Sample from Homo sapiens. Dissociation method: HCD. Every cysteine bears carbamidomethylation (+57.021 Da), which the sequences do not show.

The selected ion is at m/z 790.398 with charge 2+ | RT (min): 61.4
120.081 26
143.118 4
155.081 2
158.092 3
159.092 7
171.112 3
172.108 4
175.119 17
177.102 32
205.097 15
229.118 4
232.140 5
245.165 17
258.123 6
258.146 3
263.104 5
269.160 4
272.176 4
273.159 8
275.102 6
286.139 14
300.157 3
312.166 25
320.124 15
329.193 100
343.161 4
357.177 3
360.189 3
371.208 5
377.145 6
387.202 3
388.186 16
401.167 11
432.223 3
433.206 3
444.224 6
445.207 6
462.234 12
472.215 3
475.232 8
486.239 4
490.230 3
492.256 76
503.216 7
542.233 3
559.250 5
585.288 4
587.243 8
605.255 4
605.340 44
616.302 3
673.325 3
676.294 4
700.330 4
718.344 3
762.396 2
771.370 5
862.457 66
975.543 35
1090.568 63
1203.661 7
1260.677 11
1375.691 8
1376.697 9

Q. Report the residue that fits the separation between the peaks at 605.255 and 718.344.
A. Gap 113.089: leucine or isoleucine (L/I), residue mass 113.084.

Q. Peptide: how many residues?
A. 14 residues in total.

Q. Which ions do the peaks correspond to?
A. 175.119 y1; 232.140 y2; 329.193 y3; 492.256 y4; 605.340 y5; 862.457 y7; 975.543 y8; 1090.568 y9; 1203.661 y10; 1260.677 y11; 1375.691 y12; 205.097 b2; 320.124 b3; 377.145 b4; 490.230 b5; 605.255 b6; 718.344 b7; 158.092 y1-17; 312.166 y3-17; 475.232 y4-17; 472.215 b5-18; 587.243 b6-18; 700.330 b7-18; 771.370 b8-18; 177.102 a2; 462.234 a5; 143.118 int(GL-28); 155.081 int(PG); 171.112 int(GL); 229.118 int(LD); 258.123 int(AW); 263.104 int(FD); 286.139 int(DGL); 300.157 int(DLA); 371.208 int(LAW); 401.167 int(DGLD); 433.206 int(FDGL); 120.081 Imm-F; 159.092 Imm-W; 1376.697 y12 iso1

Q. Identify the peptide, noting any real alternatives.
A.
- GFDGLDLAWLYPGR [0.99]

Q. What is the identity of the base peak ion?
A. The peak at m/z 329.193 is assigned to y3, which represents the last 3 residues (PGR), charge 1+.

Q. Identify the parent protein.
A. Chitinase-3-like protein 1 (CHI3L1, P36222), residues 131 to 144.

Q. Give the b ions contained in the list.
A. b2, b3, b4, b5, b6 and b7.